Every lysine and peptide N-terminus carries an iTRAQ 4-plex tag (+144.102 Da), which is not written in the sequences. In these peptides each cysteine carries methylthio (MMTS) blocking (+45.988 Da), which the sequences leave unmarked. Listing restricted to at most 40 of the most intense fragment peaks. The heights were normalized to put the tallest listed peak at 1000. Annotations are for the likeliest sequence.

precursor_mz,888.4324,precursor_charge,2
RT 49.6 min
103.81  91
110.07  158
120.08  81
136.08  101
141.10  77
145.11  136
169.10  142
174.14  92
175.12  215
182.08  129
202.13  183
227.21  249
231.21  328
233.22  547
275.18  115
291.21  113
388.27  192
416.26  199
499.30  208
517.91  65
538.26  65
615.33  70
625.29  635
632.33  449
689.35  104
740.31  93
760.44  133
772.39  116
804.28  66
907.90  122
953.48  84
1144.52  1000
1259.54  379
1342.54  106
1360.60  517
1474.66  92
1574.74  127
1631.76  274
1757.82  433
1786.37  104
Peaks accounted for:
ion	m/z
F immonium	120.08
cleaved tag	145.11
a1	174.14
y1	175.12
b1	202.13
a2	275.18
a3	388.27
b3	416.26
b4-H2O	499.30
y4	538.26
y5	625.29
b5	632.33
b6	689.35
y6	740.31
b7-H2O	772.39
y10	1144.52
y11	1259.54
y12	1360.60
y14	1574.74
Hits:
* GTLTDGTVFDSSFER, 99%
Modified residues: only the fixed ones
Chemical formula: C74[13C]3H118N19[15N]O28
Explained intensity: 58%
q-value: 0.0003
Precursor neutral mass: 1774.850 Da

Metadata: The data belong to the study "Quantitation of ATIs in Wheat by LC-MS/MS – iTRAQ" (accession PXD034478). The study covers Triticum aestivum and Triticum turgidum subsp. durum. Recorded for this sample: material: wholemeal flour (grain); extract: total extractable protein (50% 1-propanol, Tris-HCl, DTT), tryptic peptides; itraq mix: control cultivar (114, 116) and ATI-silenced line (115, 117). The digestion used trypsin. For these measurements the instrument was Q Exactive HF.